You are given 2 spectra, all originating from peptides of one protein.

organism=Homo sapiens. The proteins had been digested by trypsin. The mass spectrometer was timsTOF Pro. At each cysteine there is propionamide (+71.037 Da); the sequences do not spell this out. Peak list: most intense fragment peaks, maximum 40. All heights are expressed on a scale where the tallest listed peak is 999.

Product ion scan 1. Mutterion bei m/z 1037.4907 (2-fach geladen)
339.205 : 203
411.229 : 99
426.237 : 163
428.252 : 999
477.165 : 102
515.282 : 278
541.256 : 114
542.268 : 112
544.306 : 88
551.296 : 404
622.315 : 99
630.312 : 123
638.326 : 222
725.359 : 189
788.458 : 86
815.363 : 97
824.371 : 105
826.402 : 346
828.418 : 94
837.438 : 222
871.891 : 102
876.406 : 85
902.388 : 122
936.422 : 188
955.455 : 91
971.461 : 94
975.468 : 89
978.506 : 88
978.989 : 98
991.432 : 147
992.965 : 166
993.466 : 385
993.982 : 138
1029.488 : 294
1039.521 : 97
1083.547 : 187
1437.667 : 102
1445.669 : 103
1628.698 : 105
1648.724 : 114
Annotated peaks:
428.252: y4
551.296: b5
993.466: b19^2+ 13C
826.402: b8
515.282: y5
638.326: b6
339.205: internal PQL
725.359: b7
936.422: b18^2+
1083.547: b11
992.965: b19^2+
426.237: internal SPQL
991.432: y9
630.312: y6
542.268: b11^2+
1628.698: b16-H2O
477.165: internal DM[+15.9949]VD
411.229: y4-NH3
815.363: b16-NH3^2+
876.406: y8
Call: HLSNVSSTGSIDM[+15.9949]VDSPQLA (99%)

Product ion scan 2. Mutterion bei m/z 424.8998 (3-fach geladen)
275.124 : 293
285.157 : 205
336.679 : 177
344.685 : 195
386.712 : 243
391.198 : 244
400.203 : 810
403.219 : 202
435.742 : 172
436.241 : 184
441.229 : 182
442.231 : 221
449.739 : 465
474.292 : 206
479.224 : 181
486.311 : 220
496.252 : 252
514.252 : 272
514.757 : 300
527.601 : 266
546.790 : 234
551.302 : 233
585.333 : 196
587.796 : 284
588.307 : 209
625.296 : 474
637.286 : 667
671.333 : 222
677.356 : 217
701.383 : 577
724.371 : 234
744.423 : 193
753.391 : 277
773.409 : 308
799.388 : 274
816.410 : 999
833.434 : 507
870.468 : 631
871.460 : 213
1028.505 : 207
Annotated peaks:
400.203: b8^2+
870.468: y9
449.739: b9^2+
773.409: y8
514.757: b10^2+ 13C
275.124: b2
799.388: b8
514.252: b10^2+
496.252: internal PGGGQV
391.198: b8-H2O^2+
671.333: b7
474.292: y4
285.157: internal GQV
403.219: b3
585.333: y5-NH3
436.241: y9^2+ 13C
441.229: b9-NH3^2+
435.742: y9^2+
Call: HHKPGGGQVEVK (99%)

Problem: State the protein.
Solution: Microtubule-associated protein tau (MAPT, P10636).

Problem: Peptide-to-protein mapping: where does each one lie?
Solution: HHKPGGGQVEVK (646-657), HLSNVSSTGSIDMVDSPQLA (724-743).

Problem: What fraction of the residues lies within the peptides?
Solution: Sequence coverage: 32/758 residues, 4%.